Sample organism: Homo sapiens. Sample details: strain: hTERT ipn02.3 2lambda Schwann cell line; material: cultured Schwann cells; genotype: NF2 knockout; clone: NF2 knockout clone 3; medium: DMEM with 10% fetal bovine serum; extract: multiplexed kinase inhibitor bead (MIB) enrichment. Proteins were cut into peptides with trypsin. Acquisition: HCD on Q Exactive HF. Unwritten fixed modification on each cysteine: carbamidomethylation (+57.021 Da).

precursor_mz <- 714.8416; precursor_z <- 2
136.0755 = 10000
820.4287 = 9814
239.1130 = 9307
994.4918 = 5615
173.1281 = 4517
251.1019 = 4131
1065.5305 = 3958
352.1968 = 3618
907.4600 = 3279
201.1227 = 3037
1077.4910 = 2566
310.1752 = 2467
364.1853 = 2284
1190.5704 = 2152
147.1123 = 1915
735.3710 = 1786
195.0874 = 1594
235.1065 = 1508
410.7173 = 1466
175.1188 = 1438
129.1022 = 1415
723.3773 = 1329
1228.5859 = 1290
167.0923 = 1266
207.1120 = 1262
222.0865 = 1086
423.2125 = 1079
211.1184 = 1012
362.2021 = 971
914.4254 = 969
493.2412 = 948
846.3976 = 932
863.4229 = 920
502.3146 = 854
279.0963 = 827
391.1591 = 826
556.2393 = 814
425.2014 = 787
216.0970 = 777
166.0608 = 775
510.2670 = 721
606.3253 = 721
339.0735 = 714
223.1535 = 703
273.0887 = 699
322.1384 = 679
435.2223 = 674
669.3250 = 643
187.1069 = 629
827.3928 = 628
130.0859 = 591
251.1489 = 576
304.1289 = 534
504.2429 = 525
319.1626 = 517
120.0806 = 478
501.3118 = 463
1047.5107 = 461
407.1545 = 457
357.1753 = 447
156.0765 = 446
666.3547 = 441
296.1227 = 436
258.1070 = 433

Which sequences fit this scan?
THIYSGTLMDYK
Assignment confidence: 0.99
Also possible: nothing close

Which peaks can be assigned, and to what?
y1-H2O at 129.10, y1-NH3 at 130.09, immonium Y at 136.08, y1 at 147.11, a2 at 211.12, b2 at 239.11, y2 at 310.18, b3 at 352.20, int IYS at 364.19, y3 at 425.20, y4 at 556.24, y5 at 669.33, y7 at 827.39, y8 at 914.43, y9 at 1077.49, y10 at 1190.57

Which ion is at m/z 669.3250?
m/z 669.3250: y5, the last 5 residues (LMDYK), charge 1+.

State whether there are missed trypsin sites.
Zero missed sites.

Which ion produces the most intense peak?
At m/z 136.0755: immonium Y, corresponding to the immonium ion of tyrosine.